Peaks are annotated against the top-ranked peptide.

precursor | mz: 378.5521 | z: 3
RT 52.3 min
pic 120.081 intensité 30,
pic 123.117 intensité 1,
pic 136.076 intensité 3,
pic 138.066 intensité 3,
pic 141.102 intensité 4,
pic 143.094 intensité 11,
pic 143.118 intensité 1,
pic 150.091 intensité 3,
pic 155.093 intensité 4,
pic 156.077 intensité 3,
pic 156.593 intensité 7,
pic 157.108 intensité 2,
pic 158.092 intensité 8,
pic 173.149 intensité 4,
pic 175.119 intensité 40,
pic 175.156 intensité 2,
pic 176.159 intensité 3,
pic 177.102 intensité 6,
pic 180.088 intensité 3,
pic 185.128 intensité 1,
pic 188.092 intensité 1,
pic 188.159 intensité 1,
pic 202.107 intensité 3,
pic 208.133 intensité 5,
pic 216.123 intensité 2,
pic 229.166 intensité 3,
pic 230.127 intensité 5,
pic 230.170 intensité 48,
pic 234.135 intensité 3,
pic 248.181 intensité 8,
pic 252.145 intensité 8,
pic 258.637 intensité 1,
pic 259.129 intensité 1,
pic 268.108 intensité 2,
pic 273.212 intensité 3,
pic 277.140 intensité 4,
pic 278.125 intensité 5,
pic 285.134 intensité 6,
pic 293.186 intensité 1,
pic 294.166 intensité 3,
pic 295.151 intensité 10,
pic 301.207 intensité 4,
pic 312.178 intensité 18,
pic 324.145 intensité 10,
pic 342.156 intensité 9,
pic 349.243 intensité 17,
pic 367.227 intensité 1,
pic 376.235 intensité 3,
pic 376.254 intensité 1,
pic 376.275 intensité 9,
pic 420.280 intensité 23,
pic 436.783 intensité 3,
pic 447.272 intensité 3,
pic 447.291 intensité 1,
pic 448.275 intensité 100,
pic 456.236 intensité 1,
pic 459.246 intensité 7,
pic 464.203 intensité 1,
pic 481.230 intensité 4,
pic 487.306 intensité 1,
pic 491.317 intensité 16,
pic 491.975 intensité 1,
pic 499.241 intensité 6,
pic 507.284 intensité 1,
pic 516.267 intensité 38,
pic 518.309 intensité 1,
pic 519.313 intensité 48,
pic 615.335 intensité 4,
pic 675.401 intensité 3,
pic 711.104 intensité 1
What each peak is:
175.12: y1 +R
312.18: y2 +H
156.59: y2^2
459.25: y3 +F
230.13: y3^2
516.27: y4 +G
258.64: y4^2
615.34: y5 +V
448.28: b2 +[+229.1629]-FA
519.31: b3 +A
675.40: b5 +VG
157.11: y1-H2O
158.09: y1-NH3
294.17: y2-H2O
295.15: y2-NH3
499.24: y4-NH3
349.24: a1
420.28: a2
491.32: a3
285.13: FH internal
342.16: GFH internal
120.08: immonium F
230.17: tag ion
Sequence: [+229.1629]-FAAVGFHR
Chance of being right: 0.99
Mods: a TMT 6/10/11-plex tag on the N-terminus | Precursor mass error: +0.0 ppm | Bonds covered: 6 of 7 | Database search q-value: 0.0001

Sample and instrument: The sample was obtained from Mus musculus. Sample details: material: liver. Enzymatic digestion was performed using trypsin. These spectra were measured on Q Exactive HF.